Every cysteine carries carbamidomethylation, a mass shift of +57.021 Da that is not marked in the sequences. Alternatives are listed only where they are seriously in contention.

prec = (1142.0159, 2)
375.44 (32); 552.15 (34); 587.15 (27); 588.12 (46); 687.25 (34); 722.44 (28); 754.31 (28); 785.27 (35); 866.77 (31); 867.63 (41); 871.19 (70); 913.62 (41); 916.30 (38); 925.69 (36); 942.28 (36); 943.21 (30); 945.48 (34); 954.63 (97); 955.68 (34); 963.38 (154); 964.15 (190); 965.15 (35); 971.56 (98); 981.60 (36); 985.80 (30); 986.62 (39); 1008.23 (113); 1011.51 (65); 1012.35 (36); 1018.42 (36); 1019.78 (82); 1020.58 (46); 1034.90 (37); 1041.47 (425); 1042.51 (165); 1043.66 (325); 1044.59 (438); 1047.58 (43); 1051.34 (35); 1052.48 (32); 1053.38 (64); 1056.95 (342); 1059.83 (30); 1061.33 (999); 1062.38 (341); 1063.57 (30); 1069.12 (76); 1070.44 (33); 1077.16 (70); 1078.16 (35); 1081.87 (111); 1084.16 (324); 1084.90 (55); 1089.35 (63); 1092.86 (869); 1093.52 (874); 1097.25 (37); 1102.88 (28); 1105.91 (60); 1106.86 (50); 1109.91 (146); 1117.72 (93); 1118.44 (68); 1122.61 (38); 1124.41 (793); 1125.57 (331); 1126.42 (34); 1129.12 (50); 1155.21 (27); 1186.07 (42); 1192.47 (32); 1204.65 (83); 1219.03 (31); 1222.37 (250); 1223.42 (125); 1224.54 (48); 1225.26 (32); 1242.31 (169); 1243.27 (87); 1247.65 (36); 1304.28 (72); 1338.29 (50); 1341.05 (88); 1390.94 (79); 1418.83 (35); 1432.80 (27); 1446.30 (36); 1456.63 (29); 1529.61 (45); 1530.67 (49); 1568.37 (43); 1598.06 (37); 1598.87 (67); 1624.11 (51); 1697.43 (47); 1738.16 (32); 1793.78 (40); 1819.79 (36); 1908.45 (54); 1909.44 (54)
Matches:
1. GLPSAGSKEDVT(ph)PPLS(ph)PDDLK, 99%
PTMs: phosphorylation on T12 and phosphorylation on S16
Error: +2.3 ppm
Protein match: Microtubule cross-linking factor 1 (Mtcl1, Q3UHU5)
Protein positions: 1392-1412
Taxon: Mus musculus
Order not shown by the fragments: G1-L2, P3-D10, P14-L15, D19-K21
Peak annotations:
b_7-H2O+: 552.15
y_5+: 587.15
y_6+: 754.31
b_10+: 942.28
b_18++: 954.63
y_9-H3PO4+: 963.38
y_8+: 964.15
y_8+ 13C: 965.15
y_18++ or y_19-H3PO4++: 1008.23
b_20-H3PO4++: 1019.78
b_11+: 1041.47
b_11+ 13C: 1042.51
y_19++: 1056.95
y_9+: 1061.33
y_9+ 13C: 1062.38
parent-H3PO4++: 1093.52
b_12-H3PO4+: 1124.41
b_12-H3PO4+ 13C: 1125.57
b_12+: 1222.37
b_12+ 13C: 1223.42
y_10-NH3+: 1225.26
y_10+: 1242.31
y_10+ 13C: 1243.27
b_15+: 1529.61
b_15+ 13C: 1530.67
b_17+: 1793.78

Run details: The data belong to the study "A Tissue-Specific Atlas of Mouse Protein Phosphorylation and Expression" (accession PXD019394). The sample derives from Mus musculus. Recorded for this sample: run type: fraction series; material: testis; extract: phosphopeptides, SCX-IMAC enrichment; fraction: 5. Proteins were digested with trypsin. Fragmentation was carried out by CID, with LTQ Orbitrap as the instrument. Fragment tolerance: 0.5 m/z.